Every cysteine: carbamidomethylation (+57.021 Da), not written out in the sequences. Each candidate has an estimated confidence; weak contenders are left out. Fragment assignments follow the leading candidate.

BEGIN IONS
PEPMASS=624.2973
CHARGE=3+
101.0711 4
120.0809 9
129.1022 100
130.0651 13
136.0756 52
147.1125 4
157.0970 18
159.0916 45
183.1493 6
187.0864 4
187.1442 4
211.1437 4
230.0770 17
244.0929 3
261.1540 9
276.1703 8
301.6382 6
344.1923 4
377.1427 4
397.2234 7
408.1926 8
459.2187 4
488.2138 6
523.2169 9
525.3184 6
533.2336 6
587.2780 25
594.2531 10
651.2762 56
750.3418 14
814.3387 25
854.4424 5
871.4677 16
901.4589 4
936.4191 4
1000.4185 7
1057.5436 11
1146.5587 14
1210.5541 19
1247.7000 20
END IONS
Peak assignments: 147.1125: y1 +K, 261.1540: y2 +N, 408.1926: y3 +M[+15.9949], 523.2169: y4 +D, 594.2531: y5 +A, 651.2762: y6 +G, 814.3387: y7 +Y, 1000.4185: y8 +W, 1210.5541: y10 +PI, 157.0970: b2 +GV, 533.2336: b5 +DNF, 871.4677: b8 +KPI, 1057.5436: b9 +W, 344.1923: y3-CH4SO, 459.2187: y4-CH4SO, 587.2780: y6-CH4SO, 750.3418: y7-CH4SO, 936.4191: y8-CH4SO, 1146.5587: y10-CH4SO, 854.4424: b8-NH3, 129.1022: a2, 183.1493: PI-CO internal, 211.1437: PI internal, 230.0770: DN internal, 244.0929: GAD internal, 276.1703: FK internal, 377.1427: DNF internal, 397.2234: PIW internal, 525.3184: KPIW internal, 120.0809: immonium F, 136.0756: immonium Y, 159.0916: immonium W
Best hit: GVDNFKPIWYGADM[+15.9949]NK [0.99]
Formula: C85H123N21O25S; Explained intensity: 90%; Backbone bonds with an ion: 11 of 15; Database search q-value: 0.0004; Neutral mass: 1869.870 Da; Residues whose order the peaks leave open: G1-V2, D3-F5, P7-I8

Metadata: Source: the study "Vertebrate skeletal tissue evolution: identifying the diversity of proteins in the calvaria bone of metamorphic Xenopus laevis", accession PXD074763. The biological source of the sample is Xenopus laevis. The study characterises the protein composition of calvaria (frontoparietal) bone from metamorphic Xenopus laevis tadpoles, to compare variation between sister proteins produced by gene duplication. Bone matrix proteins were extracted sequentially with guanidine (E1) and then EDTA (E2) and analysed by shotgun proteomics. Stage NF60 calvaria cleaned with collagenase/trypsin and dried, chondroitinase-treated, then extracted sequentially with 4 M guanidine (E1) and 0.5 M EDTA (E2). SP3 cleanup and trypsin digestion, reversed-phase nanoLC on UltiMate 3000 with Q Exactive HF-X, HCD. The sample: material: calvaria bone (frontoparietal); time: stage NF60 (metamorphic tadpole). Proteins were digested with trypsin. Analysis was carried out on Q Exactive HF-X. Note that fragments of known charge are reported as if singly charged.